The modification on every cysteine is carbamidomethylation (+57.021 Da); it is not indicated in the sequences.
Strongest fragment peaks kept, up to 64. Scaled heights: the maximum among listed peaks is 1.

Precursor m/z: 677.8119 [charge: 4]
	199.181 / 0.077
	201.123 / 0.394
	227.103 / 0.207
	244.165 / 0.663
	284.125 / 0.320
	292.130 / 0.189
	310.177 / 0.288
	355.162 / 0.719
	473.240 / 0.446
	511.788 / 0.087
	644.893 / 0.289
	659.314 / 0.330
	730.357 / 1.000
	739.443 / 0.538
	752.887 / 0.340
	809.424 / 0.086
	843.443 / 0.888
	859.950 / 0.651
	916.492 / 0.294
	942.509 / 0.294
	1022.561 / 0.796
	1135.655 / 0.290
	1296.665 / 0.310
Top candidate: EMIEEMASAYQEPEQVIAWYYK - fairly confident
Modified residues: none; Molecular formula: C123H178N26O39S2; Precursor mass error: -0.0 ppm; Bonds covered: 7 of 21; From protein: Trigger factor (tig, Q88KJ1); Position in protein: 368-389; Species: Pseudomonas putida; Residues whose order the peaks leave open: E1-E12, P13-Q15, Y21-K22
Peak identities: 310.177 -> y2, 355.162 -> int QEP, 473.240 -> y3, 659.314 -> y4, 730.357 -> y5, 843.443 -> y6, 942.509 -> y7, 1296.665 -> y10

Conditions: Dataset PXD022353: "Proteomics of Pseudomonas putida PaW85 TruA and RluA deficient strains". The sample analysed here came from Pseudomonas putida KT2440. Sample conditions: strain: PaW85 (KT2440 isogenic); material: whole cells; genotype: rluA deletion; medium: M9 glucose + casamino acids; time: mid-log phase. Digestion was done with trypsin. Source instrument: LTQ Orbitrap XL.